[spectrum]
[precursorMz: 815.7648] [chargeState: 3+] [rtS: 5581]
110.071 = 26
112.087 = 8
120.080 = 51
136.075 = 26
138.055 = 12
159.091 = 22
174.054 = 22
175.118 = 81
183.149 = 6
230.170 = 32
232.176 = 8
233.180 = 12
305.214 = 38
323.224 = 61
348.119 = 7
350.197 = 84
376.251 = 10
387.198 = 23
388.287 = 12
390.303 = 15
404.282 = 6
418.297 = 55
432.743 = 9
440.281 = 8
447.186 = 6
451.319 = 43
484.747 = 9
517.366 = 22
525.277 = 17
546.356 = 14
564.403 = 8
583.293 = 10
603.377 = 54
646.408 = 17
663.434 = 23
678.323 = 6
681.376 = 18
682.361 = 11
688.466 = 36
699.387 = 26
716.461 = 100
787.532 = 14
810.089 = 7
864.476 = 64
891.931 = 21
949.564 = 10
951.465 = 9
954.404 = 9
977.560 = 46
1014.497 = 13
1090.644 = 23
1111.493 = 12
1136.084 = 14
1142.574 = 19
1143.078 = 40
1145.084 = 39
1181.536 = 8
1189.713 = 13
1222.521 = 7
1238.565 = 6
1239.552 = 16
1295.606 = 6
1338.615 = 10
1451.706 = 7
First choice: [+304.2071]-LVEW[+31.9898]IIVQC[+57.0215]GPDVGRPDR
P(correct): 0.90
Molecular formula: C101[13C]7H174N28[15N]2O32S; Monoisotopic mass: 2444.2807 Da; Error: -3.3 ppm; Intensity explained: 51%; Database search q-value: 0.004; Organism: Homo sapiens; Measured neutral mass: 2444.273 Da
Labelled peaks: 350.20 (y6^2) | 175.12 (y1) | 864.48 (b4) | 418.30 (b1) | 977.56 (b5) | 305.21 (whole tag) | 699.39 (y6) | 387.20 (y3) | 1090.64 (b6) | 159.09 (Imm-W) | 517.37 (b2) | 891.93 (y15-17^2) | 681.38 (y6-18) | 646.41 (b3) | 525.28 (PDVGR internal) | 1239.55 (y11-17) | 390.30 (a1) | 1136.08 (b17^2) | 1014.50 (y17^2) | 1189.71 (b7) | 1111.49 (y10-17) | 682.36 (y6-17) | 949.56 (a5) | 1338.62 (y12-17) | 583.29 (y5-17) | 484.75 (y9^2) | 951.47 (y9-17) | 112.09 (Imm-R-17) | 348.12 (EW[+31.9898] internal) | 1451.71 (y13-17) | 810.09 (precursor-17^3) | 678.32 (y12^2) | 447.19 (VEW[+31.9898] internal) | 1238.57 (y11-18)

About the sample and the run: Species: Homo sapiens. The digestion used trypsin. Spectra from Orbitrap Exploris 480, fragmentation method HCD.